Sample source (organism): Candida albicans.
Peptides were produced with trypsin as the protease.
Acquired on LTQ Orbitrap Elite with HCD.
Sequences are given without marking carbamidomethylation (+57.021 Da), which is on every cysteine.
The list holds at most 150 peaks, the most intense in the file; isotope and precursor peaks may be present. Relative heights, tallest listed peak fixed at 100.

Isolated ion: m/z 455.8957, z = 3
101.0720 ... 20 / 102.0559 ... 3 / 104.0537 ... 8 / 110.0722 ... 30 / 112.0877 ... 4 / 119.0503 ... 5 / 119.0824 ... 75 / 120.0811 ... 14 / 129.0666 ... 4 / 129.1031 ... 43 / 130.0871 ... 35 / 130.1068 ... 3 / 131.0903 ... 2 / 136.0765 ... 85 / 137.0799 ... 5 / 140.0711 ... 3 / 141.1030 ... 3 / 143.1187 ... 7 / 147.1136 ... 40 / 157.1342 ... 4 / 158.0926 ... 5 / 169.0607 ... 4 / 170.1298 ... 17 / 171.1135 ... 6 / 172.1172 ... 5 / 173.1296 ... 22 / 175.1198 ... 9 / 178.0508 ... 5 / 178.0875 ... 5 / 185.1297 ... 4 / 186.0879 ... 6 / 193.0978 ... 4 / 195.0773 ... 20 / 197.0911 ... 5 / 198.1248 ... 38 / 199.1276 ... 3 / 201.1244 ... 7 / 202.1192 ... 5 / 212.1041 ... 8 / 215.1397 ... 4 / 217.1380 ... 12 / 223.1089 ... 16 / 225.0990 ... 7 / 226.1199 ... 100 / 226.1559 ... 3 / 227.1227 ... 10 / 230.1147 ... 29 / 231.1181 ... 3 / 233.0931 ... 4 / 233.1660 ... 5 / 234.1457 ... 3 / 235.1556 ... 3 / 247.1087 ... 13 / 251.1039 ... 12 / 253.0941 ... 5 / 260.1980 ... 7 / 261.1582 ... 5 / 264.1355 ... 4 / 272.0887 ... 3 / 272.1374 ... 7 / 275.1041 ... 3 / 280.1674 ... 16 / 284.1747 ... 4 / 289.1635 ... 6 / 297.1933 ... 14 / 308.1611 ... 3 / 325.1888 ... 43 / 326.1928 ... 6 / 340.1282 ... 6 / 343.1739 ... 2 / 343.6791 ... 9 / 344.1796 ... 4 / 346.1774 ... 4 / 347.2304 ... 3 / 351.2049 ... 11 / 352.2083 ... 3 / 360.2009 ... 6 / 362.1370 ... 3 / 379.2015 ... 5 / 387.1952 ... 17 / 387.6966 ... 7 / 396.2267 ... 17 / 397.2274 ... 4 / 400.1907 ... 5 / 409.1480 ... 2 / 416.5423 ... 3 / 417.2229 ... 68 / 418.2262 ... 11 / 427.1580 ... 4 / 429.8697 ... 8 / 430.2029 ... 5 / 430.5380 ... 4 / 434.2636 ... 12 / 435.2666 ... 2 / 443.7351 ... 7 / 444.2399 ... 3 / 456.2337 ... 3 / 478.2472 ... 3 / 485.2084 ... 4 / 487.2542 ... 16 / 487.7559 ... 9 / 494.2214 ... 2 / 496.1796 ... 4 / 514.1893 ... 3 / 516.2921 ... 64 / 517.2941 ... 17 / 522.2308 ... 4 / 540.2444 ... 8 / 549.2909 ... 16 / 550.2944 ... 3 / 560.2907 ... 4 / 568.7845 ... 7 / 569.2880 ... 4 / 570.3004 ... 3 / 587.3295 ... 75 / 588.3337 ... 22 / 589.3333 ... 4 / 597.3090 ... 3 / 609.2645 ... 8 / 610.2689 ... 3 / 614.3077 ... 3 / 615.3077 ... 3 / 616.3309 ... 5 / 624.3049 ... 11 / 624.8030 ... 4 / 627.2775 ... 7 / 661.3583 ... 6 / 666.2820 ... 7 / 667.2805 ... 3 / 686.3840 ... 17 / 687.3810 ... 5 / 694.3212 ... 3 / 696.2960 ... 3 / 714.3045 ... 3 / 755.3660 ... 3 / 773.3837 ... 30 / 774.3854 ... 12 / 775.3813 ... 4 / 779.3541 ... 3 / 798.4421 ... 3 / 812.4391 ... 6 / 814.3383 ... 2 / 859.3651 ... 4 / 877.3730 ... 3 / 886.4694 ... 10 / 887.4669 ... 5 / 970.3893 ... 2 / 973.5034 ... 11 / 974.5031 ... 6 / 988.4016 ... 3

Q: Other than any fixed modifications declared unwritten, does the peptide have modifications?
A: None to report.

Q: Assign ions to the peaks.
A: [(147.11, "y1 +K"), (260.20, "y2 +L"), (347.23, "y3 +S"), (434.26, "y4 +S"), (549.29, "y5 +D"), (343.68, "y6++ +H"), (773.38, "y7 +S"), (387.20, "y7++"), (886.47, "y8 +L"), (443.74, "y8++"), (973.50, "y9 +S"), (487.25, "y9++"), (568.78, "y10++ +Y"), (230.11, "b2 +TQ"), (129.10, "y1-H2O"), (130.09, "y1-NH3"), (755.37, "y7-H2O"), (478.25, "y9-H2O++"), (624.30, "y11-NH3++"), (212.10, "b2-H2O"), (400.19, "b7-H2O++"), (202.12, "a2"), (340.13, "internal SHD"), (427.16, "internal SHDS"), (101.07, "immonium Q"), (110.07, "immonium H"), (136.08, "immonium Y"), (130.11, "y1-H2O isotope"), (131.09, "y1-NH3 isotope"), (137.08, "immonium Y isotope"), (231.12, "b2 isotope"), (344.18, "y6++ isotope"), (387.70, "y7++ isotope"), (435.27, "y4 isotope"), (444.24, "y8++ isotope"), (487.76, "y9++ isotope"), (550.29, "y5 isotope"), (569.29, "y10++ isotope"), (624.80, "y11-NH3++ isotope"), (774.39, "y7 isotope"), (887.47, "y8 isotope"), (974.50, "y9 isotope")]

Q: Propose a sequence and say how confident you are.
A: TQYSLSHDSSLK
Confidence: high

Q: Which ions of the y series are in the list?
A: y1, y2, y3, y4, y5, y6, y7, y8, y9 and y10.

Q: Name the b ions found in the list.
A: b2.

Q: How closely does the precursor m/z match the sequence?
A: Computed m/z 455.8930, giving +5.9 ppm error.